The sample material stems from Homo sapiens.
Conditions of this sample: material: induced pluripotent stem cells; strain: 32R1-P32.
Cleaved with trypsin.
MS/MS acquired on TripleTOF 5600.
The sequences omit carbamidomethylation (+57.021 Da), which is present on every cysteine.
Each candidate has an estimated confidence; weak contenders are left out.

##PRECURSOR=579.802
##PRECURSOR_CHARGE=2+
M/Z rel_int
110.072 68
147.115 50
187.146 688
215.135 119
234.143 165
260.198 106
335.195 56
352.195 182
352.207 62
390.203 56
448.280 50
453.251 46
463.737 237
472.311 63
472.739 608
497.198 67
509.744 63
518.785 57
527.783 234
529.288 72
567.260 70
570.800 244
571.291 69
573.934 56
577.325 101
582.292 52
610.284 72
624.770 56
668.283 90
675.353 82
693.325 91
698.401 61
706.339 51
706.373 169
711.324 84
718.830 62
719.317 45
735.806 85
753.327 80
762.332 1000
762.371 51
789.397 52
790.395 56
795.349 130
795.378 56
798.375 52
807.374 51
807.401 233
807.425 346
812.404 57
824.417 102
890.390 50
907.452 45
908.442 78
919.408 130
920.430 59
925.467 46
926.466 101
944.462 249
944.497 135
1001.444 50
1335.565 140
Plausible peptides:
1. TLHTEELTSK (0.99)
Modified residues: none
Formula: C49H83N13O19
Calculated monoisotopic mass: 1157.5928 Da
Share of listed intensity explained: 52%
Bonds covered: 9 of 9
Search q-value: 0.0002
Protein match: LINE-1 type transposase domain-containing protein 1 (L1TD1, Q5T7N2)
Taxon: Homo sapiens
Measured neutral mass: 1157.589 Da
Order not shown by the fragments: none
Labelled peaks: immonium H = 110.072; y1 = 147.115; a2 = 187.146; b2 = 215.135; y2 = 234.143; y3 = 335.195; b3 = 352.195; y4 = 448.280; b4 = 453.251; y8-H2O²⁺ = 463.737; y8²⁺ = 472.739; int HTEE = 497.198; y9²⁺ = 529.288; p-H2O²⁺ = 570.800; p-NH3²⁺ = 571.291; y5 = 577.325; b5 = 582.292; b6-H2O = 693.325; y6 = 706.373; b6 = 711.324; y7-H2O = 789.397; y7-NH3 = 790.395; y7 = 807.401; b7 = 824.417; b8-H2O = 907.452; b8 = 925.467; y8-H2O = 926.466; y8 = 944.462